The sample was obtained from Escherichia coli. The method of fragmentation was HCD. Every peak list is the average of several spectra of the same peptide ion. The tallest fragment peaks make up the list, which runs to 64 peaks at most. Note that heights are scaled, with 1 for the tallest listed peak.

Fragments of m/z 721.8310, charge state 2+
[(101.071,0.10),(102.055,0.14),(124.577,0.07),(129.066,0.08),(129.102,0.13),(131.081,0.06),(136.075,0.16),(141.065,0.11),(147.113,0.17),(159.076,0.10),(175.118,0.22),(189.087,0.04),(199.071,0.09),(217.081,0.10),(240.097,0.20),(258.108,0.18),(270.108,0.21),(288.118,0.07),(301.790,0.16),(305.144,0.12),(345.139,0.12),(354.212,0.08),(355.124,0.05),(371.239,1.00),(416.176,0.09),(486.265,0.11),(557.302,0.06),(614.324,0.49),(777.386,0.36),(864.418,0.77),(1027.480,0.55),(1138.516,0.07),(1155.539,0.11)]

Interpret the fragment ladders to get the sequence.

The precursor ion at m/z 721.8310 carries charge 2+, so its neutral mass is 1441.647 Da.

We read the y series from the C-terminus, starting from water plus a proton (19.018):
y1 175.118: +156.100 = R
y3 371.239: +196.121 = possibly P + V
y4 486.265: +115.026 = D
y5 557.302: +71.037 = A
y6 614.324: +57.022 = G
y7 777.386: +163.062 = Y
y8 864.418: +87.032 = S
y9 1027.480: +163.062 = Y
y10 1155.539: +128.059 = Q
Remaining mass between the last y ion and MH+: 287.12 = possibly T + W

b series, N-terminal end first, starting from the mass of a proton (1.007):
b2 159.076: +158.069 = possibly A + S, or G + T
b3 288.118: +129.042 = E
b4 416.176: +128.058 = Q

Together the steps give <gap 158.069>EQYSYGAD<gap 196.121>R, with each open stretch written as its mass.

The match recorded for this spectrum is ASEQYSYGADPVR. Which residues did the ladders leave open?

AS accounts for the 158.069 gap (calc. 158.069).
PV accounts for the 196.121 gap (calc. 196.121).
Calculated mass 1441.647 Da; observed 1441.647 Da.

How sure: very high
Ion assignments: [(175.118, "y1"), (371.239, "y3"), (486.265, "y4"), (557.302, "y5"), (614.324, "y6"), (777.386, "y7"), (864.418, "y8"), (1027.480, "y9"), (1155.539, "y10"), (159.076, "b2"), (288.118, "b3"), (416.176, "b4"), (354.212, "y3-17"), (1138.516, "y10-17"), (141.065, "b2-18"), (270.108, "b3-18"), (131.081, "a2"), (129.066, "GA internal"), (189.087, "SE-28 internal"), (199.071, "SE-18 internal"), (217.081, "SE internal"), (240.097, "EQ-18 internal"), (258.108, "EQ internal"), (345.139, "SEQ internal"), (101.071, "imm(Q)"), (102.055, "imm(E)"), (136.075, "imm(Y)")]